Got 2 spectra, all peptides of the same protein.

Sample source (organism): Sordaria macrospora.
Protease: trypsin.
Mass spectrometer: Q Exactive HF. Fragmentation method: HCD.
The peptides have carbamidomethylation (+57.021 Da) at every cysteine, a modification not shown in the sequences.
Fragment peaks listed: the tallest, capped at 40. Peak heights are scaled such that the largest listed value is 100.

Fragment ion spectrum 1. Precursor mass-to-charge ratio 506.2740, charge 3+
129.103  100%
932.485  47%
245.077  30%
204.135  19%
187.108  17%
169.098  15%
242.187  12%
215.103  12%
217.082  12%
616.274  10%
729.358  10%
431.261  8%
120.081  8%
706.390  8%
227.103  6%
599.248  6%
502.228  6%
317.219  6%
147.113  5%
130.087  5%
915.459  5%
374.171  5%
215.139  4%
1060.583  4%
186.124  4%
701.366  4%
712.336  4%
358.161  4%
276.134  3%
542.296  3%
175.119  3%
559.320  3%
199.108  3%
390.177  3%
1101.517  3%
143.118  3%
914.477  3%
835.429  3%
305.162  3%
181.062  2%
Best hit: VDELKPEFQNIGK - 0.99
Assigned peaks: 120.081 imm(F); 129.103 y1-H2O; 130.087 y1-NH3; 147.113 y1; 186.124 y2-H2O; 187.108 a2; 204.135 y2; 215.103 b2; 317.219 y3; 358.161 int DEL; 374.171 int PEF; 390.177 int FQN; 431.261 y4; 502.228 int PEFQ; 542.296 y5-NH3; 559.320 y5; 616.274 int PEFQN; 706.390 y6; 729.358 int PEFQNI; 835.429 y7; 914.477 y8-H2O; 915.459 y8-NH3; 932.485 y8; 1060.583 y9

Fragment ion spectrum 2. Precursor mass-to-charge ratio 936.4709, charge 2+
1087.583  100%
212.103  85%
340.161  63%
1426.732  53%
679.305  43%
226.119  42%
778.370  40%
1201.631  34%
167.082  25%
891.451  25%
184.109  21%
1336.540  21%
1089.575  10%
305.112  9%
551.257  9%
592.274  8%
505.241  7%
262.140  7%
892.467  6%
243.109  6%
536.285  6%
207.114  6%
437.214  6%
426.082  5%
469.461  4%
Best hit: FSPNPQNPVIVSSGWDK - 0.99
Assigned peaks: 184.109 int PN-CO; 207.114 a2; 212.103 int PN; 226.119 int PQ; 243.109 int QN; 262.140 y2; 340.161 int NPQ; 437.214 int PNPQ; 505.241 y4; 536.285 int PQNPV; 551.257 int PNPQN; 592.274 y5; 679.305 y6; 778.370 y7; 891.451 y8; 1087.583 y10; 1201.631 y11; 1426.732 y13

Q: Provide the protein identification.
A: Guanine nucleotide-binding protein subunit beta-like protein (SMACR_07639, A0A8S9A073).

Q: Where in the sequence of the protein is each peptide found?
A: FSPNPQNPVIVSSGWDK (156-172), VDELKPEFQNIGK (267-279).

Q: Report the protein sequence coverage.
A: 9% (30 of 316 residues).